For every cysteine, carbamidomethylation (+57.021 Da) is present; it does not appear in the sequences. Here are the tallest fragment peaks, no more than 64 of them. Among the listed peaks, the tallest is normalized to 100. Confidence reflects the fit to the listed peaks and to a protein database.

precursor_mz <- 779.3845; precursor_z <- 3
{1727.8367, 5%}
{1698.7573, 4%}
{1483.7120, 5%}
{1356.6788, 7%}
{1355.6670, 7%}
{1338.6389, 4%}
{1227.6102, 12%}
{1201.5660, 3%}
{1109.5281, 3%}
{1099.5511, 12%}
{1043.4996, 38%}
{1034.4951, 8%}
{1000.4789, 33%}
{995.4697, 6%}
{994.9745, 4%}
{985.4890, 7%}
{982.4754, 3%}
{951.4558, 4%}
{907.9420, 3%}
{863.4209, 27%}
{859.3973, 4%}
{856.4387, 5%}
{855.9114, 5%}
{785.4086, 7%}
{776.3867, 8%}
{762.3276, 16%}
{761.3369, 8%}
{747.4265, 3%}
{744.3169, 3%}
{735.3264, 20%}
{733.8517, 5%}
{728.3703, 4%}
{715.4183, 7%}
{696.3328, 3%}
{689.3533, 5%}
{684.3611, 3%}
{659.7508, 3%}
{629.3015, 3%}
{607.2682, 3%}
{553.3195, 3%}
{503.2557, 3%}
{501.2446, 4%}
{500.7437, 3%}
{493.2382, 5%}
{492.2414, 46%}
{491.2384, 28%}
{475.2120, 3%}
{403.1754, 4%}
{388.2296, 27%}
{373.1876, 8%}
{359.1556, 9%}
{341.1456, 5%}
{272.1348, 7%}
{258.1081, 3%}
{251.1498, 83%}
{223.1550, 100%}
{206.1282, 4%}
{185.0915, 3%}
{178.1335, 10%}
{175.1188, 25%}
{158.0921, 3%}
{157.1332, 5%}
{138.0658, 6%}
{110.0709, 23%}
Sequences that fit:
1) HLPSSSPFQQQVHSSSVN(+0.98)AAAR (prob. 0.99)
Modified residues: deamidation on N18
Chemical formula: C99H154N32O34
Error: +0.5 ppm
Bond coverage: 16 of 21
Protein: Acrosomal protein KIAA1210 (KIAA1210, Q9ULL0)
Residues: 1364-1385
Order taken from the database: H1-L2, P7-F8, S16-V17
What each peak is: 110.07 H immonium, 158.09 y1-NH3, 175.12 y1, 185.09 internal PS, 223.16 a2, 251.15 b2, 258.11 internal N(+0.98)AA, 359.16 internal PSSS, 373.19 internal PFQ, 388.23 y4, 491.24 b9 2+, 500.74 y10 2+, 501.24 internal PFQQ, 503.26 y5, 629.30 internal PFQQQ, 689.35 y7, 728.37 internal PFQQQV, 733.85 y14-NH3 2+, 776.39 y8, 855.91 y16-NH3 2+, 859.40 b16-NH3 2+, 863.42 y9, 907.94 y17 2+, 951.46 y18 2+, 982.48 y10-H2O, 994.97 y19 2+, 995.47 y19 2+ isotope, 1000.48 y10, 1034.50 y20-H2O 2+, 1043.50 y20 2+, 1099.55 y11, 1109.53 b10, 1227.61 y12, 1338.64 y13-NH3, 1355.67 y13, 1356.68 y13 isotope, 1483.71 y14, 1727.84 y16

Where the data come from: The biological material was derived from Homo sapiens. Experimental condition: clinical group: histologically normal; time: adult; material: ovary; extract: SDS-PAGE gel protein fractionation; method: gel fractionation, LTQ Orbitrap Elite; fraction: 05. The sample was digested using trypsin. The spectra were recorded with HCD fragmentation.